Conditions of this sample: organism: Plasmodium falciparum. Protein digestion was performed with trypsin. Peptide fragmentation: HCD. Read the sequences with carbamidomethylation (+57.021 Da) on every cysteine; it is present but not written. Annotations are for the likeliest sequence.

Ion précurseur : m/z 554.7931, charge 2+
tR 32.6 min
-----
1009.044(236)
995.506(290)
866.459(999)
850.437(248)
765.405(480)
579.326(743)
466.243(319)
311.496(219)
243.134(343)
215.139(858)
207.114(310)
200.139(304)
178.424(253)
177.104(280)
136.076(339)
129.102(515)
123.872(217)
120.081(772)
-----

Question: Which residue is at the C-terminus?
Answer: Arginine, i.e. R.

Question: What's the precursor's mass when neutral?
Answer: 1107.572 Da, where the mass equals 2 times (m/z − 1.00728).

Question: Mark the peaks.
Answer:
y3: 466.243
y4: 579.326
y5: 765.405
y6: 866.459
y7: 995.506
b2: 243.134
a2: 215.139
immonium Y: 136.076

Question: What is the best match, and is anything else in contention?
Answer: LETWLQYR
P(correct): 0.99
Could also be: -

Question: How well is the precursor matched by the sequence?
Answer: From the calculated m/z, 554.7929, an error of +0.3 ppm follows.